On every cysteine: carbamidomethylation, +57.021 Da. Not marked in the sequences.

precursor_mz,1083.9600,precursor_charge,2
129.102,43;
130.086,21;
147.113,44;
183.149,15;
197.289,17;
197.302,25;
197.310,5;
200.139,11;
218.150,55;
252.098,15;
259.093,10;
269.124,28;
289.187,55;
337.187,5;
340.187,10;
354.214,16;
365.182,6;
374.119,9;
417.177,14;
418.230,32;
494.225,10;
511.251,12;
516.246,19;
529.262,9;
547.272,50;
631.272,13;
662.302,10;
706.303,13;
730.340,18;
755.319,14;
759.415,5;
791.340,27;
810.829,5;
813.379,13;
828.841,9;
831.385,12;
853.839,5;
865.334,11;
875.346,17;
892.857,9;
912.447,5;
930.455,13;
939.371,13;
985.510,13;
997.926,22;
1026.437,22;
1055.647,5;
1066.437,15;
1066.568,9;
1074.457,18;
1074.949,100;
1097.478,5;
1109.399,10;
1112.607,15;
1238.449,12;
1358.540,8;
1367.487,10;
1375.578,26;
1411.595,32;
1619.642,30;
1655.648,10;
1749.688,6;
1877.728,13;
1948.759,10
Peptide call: NGPLEEDGERYDEDEEAAK with an M+1 precursor (confidence 90%)
Chemical formula: C88H132N24O40; Calculated monoisotopic mass: 2164.9033 Da; Explained intensity: 70%; Backbone bonds with an ion: 14 of 18; Organism: Homo sapiens; Precursor neutral mass: 2165.905 Da (M+1 peak); Order not fixed by the main ion series: E6-D7, G8-R10, Y11-D12
Fragment ions: 129.102 (y1-H2O); 130.086 (y1-NH3); 147.113 (y1); 200.139 (y2-H2O); 218.150 (y2); 252.098 (b3-NH3); 259.093 (int. EE); 269.124 (b3); 289.187 (y3); 340.187 (int. PLE); 365.182 (b4-NH3); 374.119 (int. EED); 418.230 (y4); 494.225 (b5-NH3); 511.251 (b5); 529.262 (y5-H2O); 547.272 (y5); 662.302 (y6); 706.303 (y12^2); 755.319 (b7); 791.340 (y7); 892.857 (y15^2); 939.371 (b16^2); 997.926 (y17^2); 1026.437 (y18^2); 1074.457 (prec-H2O^2); 1074.949 (prec-NH3^2); 1097.478 (b10); 1358.540 (b12-NH3); 1375.578 (b12); 1411.595 (y12); 1619.642 (b14); 1877.728 (b16); 1948.759 (b17)

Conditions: Origin (species): Homo sapiens. Sample conditions: strain: HEK293; material: cells; extract: total proteome; method: SILAC labelling; fraction: 04. Digestion enzyme: trypsin. The method of fragmentation was HCD.